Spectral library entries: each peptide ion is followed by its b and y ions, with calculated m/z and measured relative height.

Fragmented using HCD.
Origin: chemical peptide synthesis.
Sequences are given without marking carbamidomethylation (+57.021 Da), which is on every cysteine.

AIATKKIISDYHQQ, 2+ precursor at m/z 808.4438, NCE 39
147.076|0.562 (y1)
185.128|1.000 (b2)
256.166|0.417 (b3)
275.135|0.156 (y2)
357.213|0.177 (b4)
412.194|0.417 (y3)
485.308|0.052 (b5)
575.257|0.146 (y4)
613.403|0.146 (b6)
671.380|0.052 (b12(2+))
716.383|0.073 (y12(2+))
726.487|0.177 (b7)
777.316|0.104 (y6)
890.400|0.094 (y7)
1003.484|0.115 (y8)
1041.630|0.042 (b10)
1131.579|0.083 (y9)

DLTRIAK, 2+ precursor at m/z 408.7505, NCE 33
147.113|0.590 (y1)
218.150|0.170 (y2)
229.118|0.140 (b2)
243.637|0.080 (b4(2+))
244.171|0.030 (y4(2+))
294.695|0.050 (y5(2+))
330.166|0.020 (b3)
331.234|0.040 (y3)
351.237|0.310 (y6(2+))
486.267|0.340 (b4)
487.335|0.090 (y4)
588.383|1.000 (y5)
599.351|0.190 (b5)
670.388|0.270 (b6)
701.467|0.030 (y6)

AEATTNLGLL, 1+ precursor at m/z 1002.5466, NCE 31
201.087|0.600 (b2)
272.124|0.450 (b3)
302.207|0.120 (y3)
373.172|0.420 (b4)
415.292|0.140 (y4)
529.334|0.120 (y5)
588.262|0.320 (b6)
701.346|1.000 (b7)
758.368|0.340 (b8)
871.452|0.190 (b9)

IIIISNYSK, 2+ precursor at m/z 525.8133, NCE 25
227.175|0.540 (b2)
340.259|0.100 (b3)
397.208|0.010 (y3)
412.729|0.060 (y7(2+))
453.344|0.010 (b4)
469.271|0.010 (y8(2+))
511.251|0.020 (y4)
598.283|0.220 (y5)
711.367|0.330 (y6)
824.451|1.000 (y7)
937.535|0.070 (y8)

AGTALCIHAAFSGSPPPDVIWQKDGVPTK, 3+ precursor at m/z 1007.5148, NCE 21
345.213|0.200 (y3)
838.954|1.000 (y15(2+))
1338.666|0.200 (b26(2+))
1344.636|0.400 (b14)

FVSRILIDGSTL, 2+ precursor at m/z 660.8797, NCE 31
132.102|0.240 (y1)
233.150|1.000 (y2)
247.144|0.170 (b2)
320.182|0.060 (y3)
358.726|0.070 (b6(2+))
415.268|0.040 (b7(2+))
472.782|0.070 (b8(2+))
490.277|0.090 (b4)
492.230|0.060 (y5)
501.293|0.070 (b9(2+))
603.361|0.140 (b5)
605.314|0.070 (y6)
716.445|0.690 (b6)
829.529|0.880 (b7)
944.556|0.620 (b8)
1001.578|0.660 (b9)
1074.615|0.210 (y10)
1088.610|0.720 (b10)
1189.658|0.200 (b11)

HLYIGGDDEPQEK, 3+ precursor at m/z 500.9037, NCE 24
147.113|0.010 (y1)
251.137|0.020 (y4(2+))
414.214|0.030 (b3)
501.267|1.000 (y4)
527.298|0.040 (b4)
584.319|0.030 (b5)
630.309|0.020 (y5)
641.341|0.020 (b6)
745.336|0.020 (y6)
756.367|0.020 (b7)
871.394|0.030 (b8)
1000.437|0.010 (b9)

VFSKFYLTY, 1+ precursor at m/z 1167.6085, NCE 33
247.144|0.420 (b2)
334.176|0.250 (b3)
396.213|0.020 (y3)
462.271|0.280 (b4)
609.340|1.000 (b5)
772.403|0.580 (b6)
834.440|0.110 (y6)
885.487|0.410 (b7)
921.472|0.060 (y7)
986.535|0.160 (b8)

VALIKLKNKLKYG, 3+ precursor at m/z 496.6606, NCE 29
171.113|0.350 (b2)
239.103|0.090 (y2)
284.197|0.070 (b3)
361.713|0.030 (y6(2+))
367.198|0.080 (y3)
425.761|0.020 (y7(2+))
480.282|0.040 (y4)
482.303|0.050 (y8(2+))
504.850|0.020 (b9(2+))
546.350|0.330 (y9(2+))
602.892|0.420 (y10(2+))
608.377|0.030 (y5)
625.440|0.020 (b11(2+))
638.460|0.010 (b6)
659.434|1.000 (y11(2+))
694.953|0.940 (y12(2+))
722.420|0.060 (y6)
850.515|0.060 (y7)
963.599|0.060 (y8)
1091.693|0.030 (y9)